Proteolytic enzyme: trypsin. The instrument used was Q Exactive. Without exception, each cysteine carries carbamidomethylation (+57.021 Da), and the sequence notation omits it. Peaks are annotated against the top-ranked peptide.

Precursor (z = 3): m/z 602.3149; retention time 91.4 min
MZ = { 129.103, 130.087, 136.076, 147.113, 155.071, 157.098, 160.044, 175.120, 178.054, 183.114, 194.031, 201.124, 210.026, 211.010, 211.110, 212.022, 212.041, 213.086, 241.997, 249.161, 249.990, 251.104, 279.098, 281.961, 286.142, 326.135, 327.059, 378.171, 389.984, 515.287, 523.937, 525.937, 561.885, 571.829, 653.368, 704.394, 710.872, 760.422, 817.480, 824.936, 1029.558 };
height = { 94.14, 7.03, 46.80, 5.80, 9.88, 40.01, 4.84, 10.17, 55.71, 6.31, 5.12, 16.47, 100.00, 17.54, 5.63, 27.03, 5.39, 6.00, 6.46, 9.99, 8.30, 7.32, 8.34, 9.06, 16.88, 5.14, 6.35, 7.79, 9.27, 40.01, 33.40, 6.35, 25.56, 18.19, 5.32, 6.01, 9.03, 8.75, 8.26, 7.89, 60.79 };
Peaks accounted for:
* 147.113 = y1
* 704.394 = y6
* 817.480 = y7
* 1029.558 = y9
* 515.287 = y9 2+
* 571.829 = y10 2+
* 653.368 = y11 2+
* 710.872 = y12 2+
* 760.422 = y13 2+
* 824.936 = y14 2+
* 157.098 = b2
* 286.142 = b3
* 130.087 = y1-NH3
* 129.103 = a2
* 213.086 = internal PD
* 251.104 = internal DY-CO
* 279.098 = internal DY
* 378.171 = internal VDY
* 136.076 = immonium Y
Peptide call: GVEVDYLPDLGKDKEK
Probability correct: 0.99
Monoisotopic mass: 1803.9254 Da
Error: -1.4 ppm
Explained intensity: 51%
Backbone bonds with an ion: 9 of 15
Measured neutral mass: 1803.923 Da
Stretches of unproven order: G1-V2, P8-D9, G11-E15